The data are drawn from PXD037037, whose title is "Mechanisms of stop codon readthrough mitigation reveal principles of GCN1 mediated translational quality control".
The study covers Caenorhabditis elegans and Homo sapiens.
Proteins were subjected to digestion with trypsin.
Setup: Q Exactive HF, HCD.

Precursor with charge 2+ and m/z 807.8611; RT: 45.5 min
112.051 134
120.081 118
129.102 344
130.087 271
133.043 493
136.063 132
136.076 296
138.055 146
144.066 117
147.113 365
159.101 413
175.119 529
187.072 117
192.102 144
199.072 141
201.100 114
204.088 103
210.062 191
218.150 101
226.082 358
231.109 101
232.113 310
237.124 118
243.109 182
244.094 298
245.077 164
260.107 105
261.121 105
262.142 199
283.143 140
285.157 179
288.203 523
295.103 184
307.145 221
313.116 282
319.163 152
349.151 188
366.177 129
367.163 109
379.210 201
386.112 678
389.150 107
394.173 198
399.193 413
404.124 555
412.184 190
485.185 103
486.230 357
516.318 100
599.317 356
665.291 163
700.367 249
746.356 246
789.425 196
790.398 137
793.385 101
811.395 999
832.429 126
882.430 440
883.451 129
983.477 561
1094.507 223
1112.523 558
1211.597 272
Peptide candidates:
1) ENC(+57.02)VETAPDLSHDK - 0.99
Mods: carbamidomethylation on C3
Formula: C65H103N19O27S
Calculated monoisotopic mass: 1613.6992 Da
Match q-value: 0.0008
Protein match: C-type lectin domain-containing protein (clec-50, Q9XUL7)
Taxon: Caenorhabditis elegans
Annotation: 129.102 y1-H2O; 130.087 y1-NH3; 133.043 immonium C(cam); 147.113 y1; 226.082 b2-H2O; 232.113 internal C(+57.02)V-CO; 244.094 b2; 260.107 internal C(+57.02)V; 262.142 y2; 386.112 b3-H2O; 389.150 internal C(+57.02)VE; 399.193 y3; 404.124 b3; 485.185 b4-H2O; 486.230 y4; 599.317 y5; 665.291 internal PDLSHD; 793.385 y7-H2O; 811.395 y7; 882.430 y8; 983.477 y9; 1094.507 y10-H2O; 1112.523 y10; 1211.597 y11